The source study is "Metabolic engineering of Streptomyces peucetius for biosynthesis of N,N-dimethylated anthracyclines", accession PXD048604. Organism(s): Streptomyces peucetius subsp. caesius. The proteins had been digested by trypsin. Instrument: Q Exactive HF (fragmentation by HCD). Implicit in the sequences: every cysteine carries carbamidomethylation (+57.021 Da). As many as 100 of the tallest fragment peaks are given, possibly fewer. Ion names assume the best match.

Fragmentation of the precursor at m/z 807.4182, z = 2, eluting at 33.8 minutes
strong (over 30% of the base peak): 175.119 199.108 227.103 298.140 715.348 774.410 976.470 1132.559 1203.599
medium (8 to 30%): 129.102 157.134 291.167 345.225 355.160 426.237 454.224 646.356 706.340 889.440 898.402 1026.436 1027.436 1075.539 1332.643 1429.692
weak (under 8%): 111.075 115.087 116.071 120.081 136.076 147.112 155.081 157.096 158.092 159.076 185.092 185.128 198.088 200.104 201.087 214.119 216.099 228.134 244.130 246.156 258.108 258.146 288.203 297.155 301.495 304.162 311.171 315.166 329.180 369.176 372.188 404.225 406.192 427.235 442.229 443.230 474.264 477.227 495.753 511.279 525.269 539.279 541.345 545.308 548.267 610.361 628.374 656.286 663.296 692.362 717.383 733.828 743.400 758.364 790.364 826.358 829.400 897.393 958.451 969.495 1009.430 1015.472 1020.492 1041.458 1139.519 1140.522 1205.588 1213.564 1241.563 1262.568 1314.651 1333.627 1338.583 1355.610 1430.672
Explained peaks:
ion	m/z
y_1	175.119
y_2	246.156
y_3	345.225
y_4	474.264
y_5	545.308
y_6	646.356
y_7	717.383
y_8	774.410
y_9	889.440
y_10	976.470
y_11	1075.539
y_12	1132.559
y_13	1203.599
y_14	1332.643
y_15	1429.692
y_15++	715.348
b_2	185.128
b_6	539.279
y_1-NH3	158.092
y_10-H2O	958.451
y_15-H2O++	706.340
a_2	157.134
int. GV-CO	129.102
int. GV	157.096
int. PE-CO	199.108
int. EA	201.087
int. PE	227.103
int. AGV	228.134
int. GVS	244.130
int. EAG	258.108
int. PEA	298.140
int. AGVS	315.166
int. PEAG	355.160
Hits:
  ALPEAGVSDGATAEVAR (confidence 90%)
Modifications: none | Share of listed intensity explained: 65% | Neutral mass: 1612.822 Da | Order not shown by the fragments: A1-L2